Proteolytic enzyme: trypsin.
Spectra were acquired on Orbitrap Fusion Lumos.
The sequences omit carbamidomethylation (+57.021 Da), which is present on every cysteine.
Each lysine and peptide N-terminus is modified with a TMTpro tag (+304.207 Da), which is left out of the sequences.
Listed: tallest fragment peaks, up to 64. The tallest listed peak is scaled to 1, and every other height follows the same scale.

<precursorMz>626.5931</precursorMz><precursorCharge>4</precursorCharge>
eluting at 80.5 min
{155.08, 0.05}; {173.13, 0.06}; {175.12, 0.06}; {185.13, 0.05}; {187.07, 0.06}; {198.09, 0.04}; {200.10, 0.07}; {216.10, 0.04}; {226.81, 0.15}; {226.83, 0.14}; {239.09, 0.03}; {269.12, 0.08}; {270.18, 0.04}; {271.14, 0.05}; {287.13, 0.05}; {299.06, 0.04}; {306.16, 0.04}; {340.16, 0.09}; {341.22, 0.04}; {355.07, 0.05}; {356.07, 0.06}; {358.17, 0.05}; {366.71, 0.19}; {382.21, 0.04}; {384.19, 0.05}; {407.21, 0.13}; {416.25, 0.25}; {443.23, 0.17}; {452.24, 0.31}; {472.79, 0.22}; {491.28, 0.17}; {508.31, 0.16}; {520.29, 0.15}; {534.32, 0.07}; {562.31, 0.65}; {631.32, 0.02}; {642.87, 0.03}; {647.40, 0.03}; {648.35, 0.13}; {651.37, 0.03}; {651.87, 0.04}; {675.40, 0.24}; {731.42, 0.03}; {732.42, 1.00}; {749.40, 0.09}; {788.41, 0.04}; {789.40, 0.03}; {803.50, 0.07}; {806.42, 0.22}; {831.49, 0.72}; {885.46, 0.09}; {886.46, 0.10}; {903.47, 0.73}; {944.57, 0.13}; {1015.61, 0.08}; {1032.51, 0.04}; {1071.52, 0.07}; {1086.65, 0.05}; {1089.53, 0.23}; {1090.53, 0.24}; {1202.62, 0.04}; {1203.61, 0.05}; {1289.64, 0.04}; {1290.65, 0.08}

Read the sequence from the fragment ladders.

The precursor, m/z 626.5931 with charge state 4+, has neutral mass 2502.343 Da.

For the y series, read from the C-terminus and start from water plus a proton (19.018):
y1 175.12: +156.10 = R
y2 306.16: +131.04 = M
y3 407.21: +101.05 = T
y4 520.29: +113.08 = L/I
y5 648.35: +128.06 = Q
y6 749.40: +101.05 = T
y7 806.42: +57.02 = G
y8 903.47: +97.05 = P
y9 1032.51: +129.04 = E
y10 1089.53: +57.02 = G
y11 1202.62: +113.09 = L/I
y12 1289.64: +87.02 = S
Step from the final y ion to the whole peptide (MH+): 1213.71 = residues not identified by this step

b ladder (N-terminus first), start = proton (1.007):
b ion 491.28: +490.27 = a gap, perhaps W, or A + D, or E + G, after taking off the terminal +304.21
b ion 562.31: +71.03 = A
b ion 675.40: +113.09 = L/I
b ion 732.42: +57.02 = G
b ion 831.49: +99.07 = V
b ion 944.57: +113.08 = L/I
b ion 1015.61: +71.04 = A
b ion 1086.65: +71.04 = A

Between the cleavages of b 1086.65 and y 1289.64, by the precursor mass: 128.07 = Q

Sequence with mass gaps: [gap 490.27]ALGVLAAQSLGEPGTQLTMR. I and L are not distinguished.

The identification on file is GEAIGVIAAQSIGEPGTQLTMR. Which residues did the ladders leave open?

(tmtpro)-GE accounts for the 490.27 gap (calc. 490.271).
The peptide's calculated mass is 2502.344 Da.

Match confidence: very strong, 99%
Ion assignments: 155.08 int(PG); 175.12 y(1); 185.13 int(AI); 187.07 int(GE); 198.09 int(QS-H2O); 200.10 int(AQ); 216.10 int(QS); 269.12 int(AQS-H2O); 270.18 int(IGV); 271.14 int(AAQ); 287.13 int(AQS); 306.16 y(2); 341.22 int(AIGV); 358.17 int(AAQS); 384.19 int(PGTQ); 407.21 y(3); 443.23 y(8)-H2O²⁺; 452.24 y(8)²⁺; 491.28 b(2); 520.29 y(4); 534.32 a(3); 562.31 b(3); 631.32 y(5)-NH3; 647.40 a(4); 648.35 y(5); 675.40 b(4); 732.42 b(5); 749.40 y(6); 788.41 y(7)-H2O; 803.50 a(6); 806.42 y(7); 831.49 b(6); 885.46 y(8)-H2O; 886.46 y(8)-H2O iso1; 903.47 y(8); 944.57 b(7); 1015.61 b(8); 1032.51 y(9); 1071.52 y(10)-H2O; 1086.65 b(9); 1089.53 y(10); 1090.53 y(10) iso1; 1202.62 y(11); 1203.61 y(11) iso1; 1289.64 y(12)